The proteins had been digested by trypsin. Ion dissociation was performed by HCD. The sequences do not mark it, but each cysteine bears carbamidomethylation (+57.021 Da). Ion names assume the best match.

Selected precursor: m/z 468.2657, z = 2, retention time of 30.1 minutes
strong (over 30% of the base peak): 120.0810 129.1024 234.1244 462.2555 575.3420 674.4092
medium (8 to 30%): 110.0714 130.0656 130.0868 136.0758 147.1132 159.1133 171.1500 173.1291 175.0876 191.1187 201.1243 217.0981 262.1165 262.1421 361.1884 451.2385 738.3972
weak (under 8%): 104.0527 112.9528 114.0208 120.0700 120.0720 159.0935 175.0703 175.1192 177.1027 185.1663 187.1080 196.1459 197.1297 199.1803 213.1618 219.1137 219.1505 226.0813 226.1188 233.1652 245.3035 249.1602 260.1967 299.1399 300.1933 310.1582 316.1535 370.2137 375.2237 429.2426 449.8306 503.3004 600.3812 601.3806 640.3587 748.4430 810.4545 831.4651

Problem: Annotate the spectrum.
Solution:
120.0810	imm. F
129.1024	y1-H2O
130.0868	y1-NH3
147.1132	y1
173.1291	internal-IS-CO
185.1663	internal-VI-CO
201.1243	internal-IS
213.1618	internal-VI
234.1244	a2
262.1165	b2
262.1421	y2
300.1933	internal-VIS
316.1535	internal-SLD
361.1884	b3
375.2237	y3
462.2555	y4
575.3420	y5
674.4092	y6

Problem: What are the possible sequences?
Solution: NFVISLDK 0.99

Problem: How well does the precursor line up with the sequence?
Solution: Using the theoretical m/z of 468.2635, one obtains an error of +4.8 ppm.